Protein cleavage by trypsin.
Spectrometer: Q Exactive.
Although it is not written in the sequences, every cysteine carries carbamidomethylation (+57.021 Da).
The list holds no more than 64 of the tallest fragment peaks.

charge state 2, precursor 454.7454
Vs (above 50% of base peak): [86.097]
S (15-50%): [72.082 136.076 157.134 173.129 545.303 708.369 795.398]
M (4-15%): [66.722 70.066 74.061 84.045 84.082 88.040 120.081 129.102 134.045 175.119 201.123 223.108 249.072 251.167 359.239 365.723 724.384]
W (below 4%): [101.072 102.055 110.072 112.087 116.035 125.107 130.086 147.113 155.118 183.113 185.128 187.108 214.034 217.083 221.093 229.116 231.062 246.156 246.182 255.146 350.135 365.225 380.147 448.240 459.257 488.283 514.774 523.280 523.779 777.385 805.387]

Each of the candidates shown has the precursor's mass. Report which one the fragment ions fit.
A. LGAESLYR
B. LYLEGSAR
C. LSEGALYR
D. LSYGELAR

LSYGELAR, option D.

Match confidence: 0.99
Peaks accounted for:
84.045	imm E-H2O
86.097	imm L/I
102.055	imm E
112.087	imm R-NH3
136.076	imm Y
157.134	internal-LA-CO
173.129	a2
175.119	y1
183.113	b2-H2O
185.128	internal-LA
201.123	b2
221.093	internal-YG
246.156	y2
350.135	internal-YGE
359.239	y3
488.283	y4
545.303	y5
708.369	y6
777.385	y7-H2O
795.398	y7